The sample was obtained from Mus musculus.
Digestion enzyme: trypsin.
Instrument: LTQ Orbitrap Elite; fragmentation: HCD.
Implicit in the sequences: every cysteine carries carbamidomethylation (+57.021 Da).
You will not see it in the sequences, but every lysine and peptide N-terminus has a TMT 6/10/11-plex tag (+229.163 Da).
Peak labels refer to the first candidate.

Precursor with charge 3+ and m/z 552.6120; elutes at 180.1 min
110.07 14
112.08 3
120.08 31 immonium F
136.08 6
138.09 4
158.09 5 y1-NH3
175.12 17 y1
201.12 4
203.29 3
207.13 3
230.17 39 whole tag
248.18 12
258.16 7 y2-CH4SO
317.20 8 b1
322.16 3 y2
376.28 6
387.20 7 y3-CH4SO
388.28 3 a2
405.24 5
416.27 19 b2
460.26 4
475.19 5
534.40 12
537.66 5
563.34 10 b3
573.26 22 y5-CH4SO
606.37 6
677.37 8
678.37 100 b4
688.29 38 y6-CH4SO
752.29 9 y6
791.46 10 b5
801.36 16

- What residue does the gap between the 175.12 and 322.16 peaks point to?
  The separation is 147.04, consistent with methionine (M) with oxidation at residue mass 147.04.

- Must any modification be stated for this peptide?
  Yes, namely oxidation on M11.

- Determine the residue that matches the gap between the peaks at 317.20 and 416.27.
  A gap of 99.07 fits valine (V), residue mass 99.07.

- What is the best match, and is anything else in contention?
  SVFDILDGEEM[Oxidation]R - 99%

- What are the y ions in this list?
  y1, y2 and y6.

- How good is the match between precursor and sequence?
  A theoretical m/z of 552.6098 puts the error at +4.0 ppm.